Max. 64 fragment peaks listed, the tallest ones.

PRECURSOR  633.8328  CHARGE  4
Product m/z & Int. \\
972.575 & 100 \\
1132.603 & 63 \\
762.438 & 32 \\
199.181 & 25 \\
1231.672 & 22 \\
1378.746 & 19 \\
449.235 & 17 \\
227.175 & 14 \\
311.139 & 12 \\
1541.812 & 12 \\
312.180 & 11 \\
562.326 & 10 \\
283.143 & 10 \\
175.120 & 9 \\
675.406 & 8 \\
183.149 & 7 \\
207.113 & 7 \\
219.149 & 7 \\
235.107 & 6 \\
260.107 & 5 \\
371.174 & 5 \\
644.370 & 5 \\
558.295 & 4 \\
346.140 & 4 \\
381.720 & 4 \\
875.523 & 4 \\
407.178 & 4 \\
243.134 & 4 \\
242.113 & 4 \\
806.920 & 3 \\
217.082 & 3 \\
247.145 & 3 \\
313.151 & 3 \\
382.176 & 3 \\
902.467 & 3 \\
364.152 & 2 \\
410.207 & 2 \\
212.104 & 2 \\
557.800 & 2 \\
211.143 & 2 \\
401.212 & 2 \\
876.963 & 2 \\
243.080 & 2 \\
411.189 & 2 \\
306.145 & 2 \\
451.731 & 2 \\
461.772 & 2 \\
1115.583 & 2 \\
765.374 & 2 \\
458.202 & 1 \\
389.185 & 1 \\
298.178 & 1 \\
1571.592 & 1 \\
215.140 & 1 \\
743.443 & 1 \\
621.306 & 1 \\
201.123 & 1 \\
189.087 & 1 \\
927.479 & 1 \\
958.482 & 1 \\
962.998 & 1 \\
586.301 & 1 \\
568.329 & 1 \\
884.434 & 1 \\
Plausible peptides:
* LLESFATGTAYFVC(+57.02)PISLIHHR, 0.99
Chemical formula: C117H178N30O31S; Monoisotopic mass: 2531.2995 Da; Mass error: +1.0 ppm; Backbone bonds with an ion: 14 of 21; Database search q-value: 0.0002; Observed mass: 2531.302 Da
Peaks accounted for: 175.120 y1 | 312.180 y2 | 449.235 y3 | 562.326 y4 | 675.406 y5 | 762.438 y6 | 381.720 y6(2+) | 875.523 y7 | 972.575 y8 | 1132.603 y9 | 1231.672 y10 | 1378.746 y11 | 1541.812 y12 | 806.920 y13(2+) | 227.175 b2 | 1115.583 y9-17 | 557.800 y9-18(2+) | 558.295 y9-17(2+) | 876.963 y15-18(2+) | 927.479 y16-18(2+) | 962.998 y17-18(2+) | 902.467 b9-18 | 199.181 a2 | 183.149 internal PI-28 | 189.087 internal ES-28 | 201.123 internal IS | 207.113 internal SF-28 | 211.143 internal PI | 215.140 internal LE-28 | 217.082 internal ES | 219.149 internal FV-28 | 235.107 internal SF | 243.134 internal LE | 247.145 internal FV | 260.107 internal VC(+57.02) | 283.143 internal YF-28 | 298.178 internal PIS | 306.145 internal SFA | 311.139 internal YF | 346.140 internal ESF-18 | 364.152 internal ESF | 371.174 internal C(+57.02)PI | 382.176 internal AYF | 407.178 internal FVC(+57.02) | 410.207 internal YFV

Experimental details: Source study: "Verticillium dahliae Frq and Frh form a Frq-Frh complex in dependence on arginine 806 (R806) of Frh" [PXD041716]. Taxonomy: Verticillium dahliae JR2. Conditions of this sample: strain: JR2; material: mycelium; medium: simulated xylem medium; time: 2 days; extract: GFP pull-down eluate. The proteins were cleaved with trypsin. Instrument used: Q Exactive HF. Processing: isotope clusters collapsed and converted to charge 1; other peaks left as measured.